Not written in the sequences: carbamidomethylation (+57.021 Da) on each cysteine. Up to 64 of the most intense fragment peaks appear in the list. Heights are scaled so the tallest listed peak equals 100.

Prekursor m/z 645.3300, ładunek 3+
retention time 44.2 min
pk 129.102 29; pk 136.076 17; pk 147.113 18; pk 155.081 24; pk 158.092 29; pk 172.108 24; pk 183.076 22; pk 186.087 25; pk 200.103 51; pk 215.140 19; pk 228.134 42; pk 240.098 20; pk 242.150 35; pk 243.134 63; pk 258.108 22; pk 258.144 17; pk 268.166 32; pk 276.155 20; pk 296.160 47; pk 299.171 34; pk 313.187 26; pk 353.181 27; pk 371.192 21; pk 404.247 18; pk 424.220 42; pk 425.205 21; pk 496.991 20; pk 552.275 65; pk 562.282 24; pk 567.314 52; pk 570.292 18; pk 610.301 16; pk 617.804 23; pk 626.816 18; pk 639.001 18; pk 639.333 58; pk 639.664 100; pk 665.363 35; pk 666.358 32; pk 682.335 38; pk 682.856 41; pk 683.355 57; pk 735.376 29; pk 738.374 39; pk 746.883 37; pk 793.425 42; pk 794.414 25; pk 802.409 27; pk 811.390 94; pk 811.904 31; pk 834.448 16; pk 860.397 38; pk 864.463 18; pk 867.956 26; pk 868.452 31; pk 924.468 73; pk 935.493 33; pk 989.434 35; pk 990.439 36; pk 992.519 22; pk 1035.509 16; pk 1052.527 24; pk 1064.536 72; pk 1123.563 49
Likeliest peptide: QALQ[Deamidated]QLQAQLEDYKEK
ID confidence: 0.95
Next best: QALQQ[Deamidated]LQAQLEDYKEK (confidence 0.05)
The site of the modification is ambiguous.
Modifications: deamidation on Q4 | Elemental formula: C84H136N22O30 | Error: -5.7 ppm | Intensity explained: 71% | Bond coverage: 13 of 15 | Source protein: Cingulin (CGN, Q9P2M7) | Species: Homo sapiens | Measured neutral mass: 1932.968 Da | Order not fixed by the main ion series: Q1-A2, L6-Q7
Peak labels (best match): 129.102 -> y1-H2O, 136.076 -> imm. Y, 147.113 -> y1, 172.108 -> a2, 183.076 -> b2-NH3, 200.103 -> b2, 215.140 -> internal-LQ[Deamidated]-CO, 242.150 -> internal-QL, 243.134 -> internal-LQ[Deamidated], 258.108 -> internal-Q[Deamidated]Q, 258.144 -> y2-H2O, 276.155 -> y2, 296.160 -> b3-NH3, 313.187 -> b3, 371.192 -> internal-LQ[Deamidated]Q, 404.247 -> y3, 424.220 -> b4-H2O, 425.205 -> b4-NH3, 552.275 -> b5-H2O, 562.282 -> y9++, 567.314 -> y4, 570.292 -> b5, 617.804 -> y10-NH3++, 639.333 -> precursor-H2O+++, 639.664 -> precursor-NH3+++, 665.363 -> b6-H2O, 682.335 -> y5, 682.856 -> y11++, 683.355 -> y11++ isotope, 738.374 -> y12-NH3++, 746.883 -> y12++, 793.425 -> b7-H2O, 794.414 -> b7-NH3, 802.409 -> y13-H2O++, 811.390 -> y6, 864.463 -> b8-H2O, 867.956 -> y14++, 868.452 -> y14++ isotope, 924.468 -> y7, 992.519 -> b9-H2O, 1035.509 -> y8-NH3, 1052.527 -> y8, 1123.563 -> y9

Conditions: Taxon: Homo sapiens. The peptides come from proteins digested with trypsin. Ions fragmented via HCD.